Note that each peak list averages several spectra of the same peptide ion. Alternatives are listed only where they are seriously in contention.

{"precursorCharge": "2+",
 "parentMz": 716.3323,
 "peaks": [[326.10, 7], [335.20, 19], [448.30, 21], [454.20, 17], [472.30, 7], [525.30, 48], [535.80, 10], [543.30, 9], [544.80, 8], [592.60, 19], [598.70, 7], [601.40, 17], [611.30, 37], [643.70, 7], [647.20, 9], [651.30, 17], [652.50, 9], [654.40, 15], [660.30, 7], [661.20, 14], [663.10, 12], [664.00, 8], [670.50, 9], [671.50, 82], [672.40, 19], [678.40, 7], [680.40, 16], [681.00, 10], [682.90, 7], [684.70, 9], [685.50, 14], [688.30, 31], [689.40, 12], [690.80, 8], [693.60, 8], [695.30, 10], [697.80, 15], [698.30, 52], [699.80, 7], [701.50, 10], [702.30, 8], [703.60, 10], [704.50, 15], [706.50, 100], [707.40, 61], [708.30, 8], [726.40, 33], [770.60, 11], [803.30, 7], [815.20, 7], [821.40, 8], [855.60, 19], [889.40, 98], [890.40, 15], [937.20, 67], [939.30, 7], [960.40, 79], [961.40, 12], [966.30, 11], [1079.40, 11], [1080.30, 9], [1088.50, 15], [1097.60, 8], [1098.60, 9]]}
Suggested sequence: ETLQAYDYLC(+57.02)R, 99%
PTMs: carbamidomethylation on C10; Chemical formula: C62H94N16O21S; Calculated monoisotopic mass: 1430.6500 Da; Explained intensity: 48%; Cleavages seen: 8 of 10; Taxon: Schizosaccharomyces pombe; Order not fixed by the main ion series: E1-T2, C10-R11
Annotated peaks: 706.50 = b6, 889.40 = y6, 960.40 = y7, 525.30 = b5-H2O, 611.30 = y4, 726.40 = y5, 688.30 = b6-H2O, 448.30 = y3, 335.20 = y2, 601.40 = y9 2+, 454.20 = b4-H2O, 890.40 = y6 isotope, 1088.50 = y8, 961.40 = y7 isotope, 689.40 = b6-H2O isotope, 543.30 = b5, 544.80 = y8 2+, 821.40 = b7, 1097.60 = b9, 326.10 = b3-H2O, 472.30 = b4, 803.30 = b7-H2O, 678.40 = a6

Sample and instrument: Species: Schizosaccharomyces pombe. The spectra were recorded with CID fragmentation. Fragment tolerance: 0.5 m/z.